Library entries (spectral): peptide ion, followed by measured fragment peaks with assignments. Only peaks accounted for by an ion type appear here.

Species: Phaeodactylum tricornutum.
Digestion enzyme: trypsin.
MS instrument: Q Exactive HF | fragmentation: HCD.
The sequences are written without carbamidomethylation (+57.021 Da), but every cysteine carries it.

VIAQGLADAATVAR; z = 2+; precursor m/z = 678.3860
101.07=0.17 [Imm-Q]
158.09=0.19 [y1-NH3]
175.12=0.88 [y1]
185.17=1.00 [a2]
213.16=0.70 [b2]
257.12=0.22 [int. AQG]
258.11=0.33 [int. ADA]
284.20=0.13 [b3]
451.27=0.30 [b5-H2O]
588.35=0.63 [y6]
703.38=0.38 [y7]
774.41=0.67 [y8]
944.51=1.00 [y10]
1143.61=0.57 [y12]
Probability: 0.99

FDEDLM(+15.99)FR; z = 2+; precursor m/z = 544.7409
102.06=0.04 [Imm-E]
120.08=1.00 [Imm-F]
158.09=0.03 [y1-NH3]
175.12=0.16 [y1]
235.11=0.10 [a2]
263.10=0.05 [b2]
322.19=0.02 [y2]
405.22=0.02 [y3-CH4SO]
518.31=0.11 [y4-CH4SO]
582.30=0.03 [y4]
633.33=0.06 [y5-CH4SO]
697.33=0.02 [y5]
762.37=0.09 [y6-CH4SO]
826.37=0.03 [y6]
877.41=0.13 [y7-CH4SO]
Probability: 0.99